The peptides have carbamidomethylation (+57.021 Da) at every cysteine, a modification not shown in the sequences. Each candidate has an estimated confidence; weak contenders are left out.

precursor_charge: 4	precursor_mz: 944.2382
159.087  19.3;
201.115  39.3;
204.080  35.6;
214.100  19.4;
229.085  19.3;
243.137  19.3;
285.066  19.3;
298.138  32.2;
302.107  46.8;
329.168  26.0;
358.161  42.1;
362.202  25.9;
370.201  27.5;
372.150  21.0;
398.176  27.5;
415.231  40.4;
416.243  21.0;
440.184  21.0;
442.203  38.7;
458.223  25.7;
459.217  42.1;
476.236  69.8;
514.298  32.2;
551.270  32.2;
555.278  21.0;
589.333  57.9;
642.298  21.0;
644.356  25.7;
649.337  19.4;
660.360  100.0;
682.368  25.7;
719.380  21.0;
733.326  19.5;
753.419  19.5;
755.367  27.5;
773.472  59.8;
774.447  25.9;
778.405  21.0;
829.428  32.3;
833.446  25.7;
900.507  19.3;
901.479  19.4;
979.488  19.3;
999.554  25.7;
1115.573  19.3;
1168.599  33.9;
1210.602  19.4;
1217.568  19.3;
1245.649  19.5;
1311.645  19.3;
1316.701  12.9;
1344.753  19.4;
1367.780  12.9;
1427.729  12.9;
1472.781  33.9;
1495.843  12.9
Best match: WDIPGIFVASVEAGSPAEFSQLQVDDEIIAINNTK
Probability: 0.60
Fragment ions: y_3 +NTK = 362.20 | y_5 +IN = 589.33 | y_6 +A = 660.36 | y_11 = 1245.65 | y_13 +QV = 1472.78 | b_6 = 682.37 | b_7 +F = 829.43 | y_4-NH3 = 459.22 | b_5-H2O = 551.27 | int(DEI) = 358.16

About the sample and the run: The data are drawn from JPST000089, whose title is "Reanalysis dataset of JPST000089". Sample organism: Homo sapiens. Sample conditions: strain: TIG-120; material: dermal fibroblast cells. The peptides come from proteins digested with trypsin. Spectrometer: TripleTOF 5600.